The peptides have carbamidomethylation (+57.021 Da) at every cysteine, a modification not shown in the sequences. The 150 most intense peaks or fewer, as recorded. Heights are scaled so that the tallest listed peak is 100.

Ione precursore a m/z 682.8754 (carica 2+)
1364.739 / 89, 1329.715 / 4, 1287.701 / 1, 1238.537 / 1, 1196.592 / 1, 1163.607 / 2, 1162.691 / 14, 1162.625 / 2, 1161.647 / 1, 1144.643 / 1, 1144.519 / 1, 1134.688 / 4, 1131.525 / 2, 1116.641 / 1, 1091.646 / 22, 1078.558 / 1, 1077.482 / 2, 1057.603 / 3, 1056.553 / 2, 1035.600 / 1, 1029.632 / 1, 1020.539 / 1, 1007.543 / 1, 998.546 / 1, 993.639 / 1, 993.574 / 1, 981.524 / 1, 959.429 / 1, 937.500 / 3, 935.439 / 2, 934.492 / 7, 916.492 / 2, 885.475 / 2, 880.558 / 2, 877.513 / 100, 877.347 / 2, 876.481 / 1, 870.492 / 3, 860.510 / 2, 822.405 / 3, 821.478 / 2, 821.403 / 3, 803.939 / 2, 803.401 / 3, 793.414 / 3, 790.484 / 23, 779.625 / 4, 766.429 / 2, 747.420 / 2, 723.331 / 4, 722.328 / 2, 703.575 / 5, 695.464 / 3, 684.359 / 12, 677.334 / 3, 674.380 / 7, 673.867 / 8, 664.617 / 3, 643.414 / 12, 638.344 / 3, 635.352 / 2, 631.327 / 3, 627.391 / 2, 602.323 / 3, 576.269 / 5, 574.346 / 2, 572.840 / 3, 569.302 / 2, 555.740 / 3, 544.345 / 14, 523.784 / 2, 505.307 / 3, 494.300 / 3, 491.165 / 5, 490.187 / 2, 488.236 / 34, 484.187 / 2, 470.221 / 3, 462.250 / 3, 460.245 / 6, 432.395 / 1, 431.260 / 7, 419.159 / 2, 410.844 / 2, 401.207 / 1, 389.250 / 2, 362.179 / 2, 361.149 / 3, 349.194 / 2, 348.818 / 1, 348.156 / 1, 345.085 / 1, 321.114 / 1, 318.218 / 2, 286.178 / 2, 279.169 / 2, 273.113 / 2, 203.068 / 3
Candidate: SDAK[hydroxyisobutyryl]SFVLNLGK
Match confidence: very likely
Other candidates: none in contention
PTMs: hydroxyisobutyrylation on K4
Theoretical neutral mass: 1363.7347 Da
Precursor error: +1.1 ppm
Explained intensity: 66%
Bond coverage: 7 of 11
Organism: Mus musculus
Peptide ends: one end was not made by the enzyme
Residues whose order the peaks leave open: S1-D2, N9-K12
Fragment matches:
b2 203.068
AK[hydroxyisobutyryl] internal 286.178
y4 431.260
b4-H2O 470.221
b4 488.236
y5 544.345
y10-H2O^2+ 572.840
y6 643.414
prec-H2O^2+ 673.867
b6 722.328
y7 790.484
a7 793.414
b7-H2O 803.401
b7 821.403
y8 877.513
b8 934.492
y9 1091.646
y10 1162.691
prec 1364.739

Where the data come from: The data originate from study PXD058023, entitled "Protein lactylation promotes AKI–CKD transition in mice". Material from Mus musculus was analysed. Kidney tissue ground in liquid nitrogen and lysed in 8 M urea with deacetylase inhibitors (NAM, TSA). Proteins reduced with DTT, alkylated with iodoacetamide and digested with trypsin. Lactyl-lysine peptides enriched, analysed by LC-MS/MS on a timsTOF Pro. Sample details: material: kidney. Digested with trypsin. The instrument in this experiment was timsTOF Pro. Charge deconvolution was applied to those fragments whose charge was readable.